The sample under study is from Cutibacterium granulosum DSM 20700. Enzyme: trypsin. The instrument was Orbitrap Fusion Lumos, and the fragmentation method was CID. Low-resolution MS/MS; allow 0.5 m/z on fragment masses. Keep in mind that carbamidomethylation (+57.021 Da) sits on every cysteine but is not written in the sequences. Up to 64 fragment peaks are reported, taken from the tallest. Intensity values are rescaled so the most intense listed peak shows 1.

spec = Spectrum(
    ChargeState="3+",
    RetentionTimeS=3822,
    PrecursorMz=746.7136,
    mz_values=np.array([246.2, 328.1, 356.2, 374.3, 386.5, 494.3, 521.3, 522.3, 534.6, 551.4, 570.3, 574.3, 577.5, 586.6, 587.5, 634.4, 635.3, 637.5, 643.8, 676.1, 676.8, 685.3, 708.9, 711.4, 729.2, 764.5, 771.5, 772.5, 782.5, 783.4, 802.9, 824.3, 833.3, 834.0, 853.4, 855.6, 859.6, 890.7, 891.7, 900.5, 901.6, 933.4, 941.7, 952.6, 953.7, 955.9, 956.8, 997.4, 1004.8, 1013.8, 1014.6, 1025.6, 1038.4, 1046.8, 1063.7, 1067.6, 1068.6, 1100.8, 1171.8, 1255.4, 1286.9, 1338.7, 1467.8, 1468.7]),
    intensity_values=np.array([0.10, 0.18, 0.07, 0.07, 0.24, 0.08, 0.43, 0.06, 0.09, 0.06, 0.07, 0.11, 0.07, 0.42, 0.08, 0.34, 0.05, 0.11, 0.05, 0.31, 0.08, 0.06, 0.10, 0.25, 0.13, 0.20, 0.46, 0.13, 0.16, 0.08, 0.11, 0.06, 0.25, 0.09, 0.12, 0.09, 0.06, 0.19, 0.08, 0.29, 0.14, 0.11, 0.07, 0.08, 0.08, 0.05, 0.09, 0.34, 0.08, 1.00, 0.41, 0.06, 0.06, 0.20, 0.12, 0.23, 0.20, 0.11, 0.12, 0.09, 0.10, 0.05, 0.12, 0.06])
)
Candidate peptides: {"IVDMN(+0.98)HAAVDASLEHLFQVK": "95%"}
Modified residues: deamidation on N5 | Molecular formula: C99H156N26O31S | Monoisotopic mass: 2237.1151 Da | Precursor error: +1.7 ppm | Intensity explained: 78% | Cleavages seen: 17 of 19 | Precursor neutral mass: 2237.119 Da | Order taken from the database: I1-V2, S12-L13
Fragment annotation: y2 246.2, y3 374.3, y4 521.3, y5 634.4, y6 771.5, y6++ 386.5, y7 900.5, y9 1100.8, y10 1171.8, y10++ 586.6, y11 1286.9, y11++ 643.8, y13++ 729.2, y15++ 833.3, y16++ 890.7, y17++ 955.9, y18+++ 676.1, b3 328.1, b5 574.3, b6 711.4, b7 782.5, b8 853.4, b9 952.6, b10 1067.6, b10++ 534.6, b11++ 570.3, b13 1338.7, b14 1467.8, b15++ 802.9, b16++ 859.6, b17++ 933.4, b18++ 997.4, b19++ 1046.8, y10-H2O++ 577.5, y18-H2O++ 1004.8, y14++ or b7-H2O 764.5, y8 or y18++ 1013.8, y4 isotope 522.3, y5 isotope 635.3, y6 isotope 772.5, b7 isotope 783.4, y7 isotope 901.6, b14 isotope 1468.7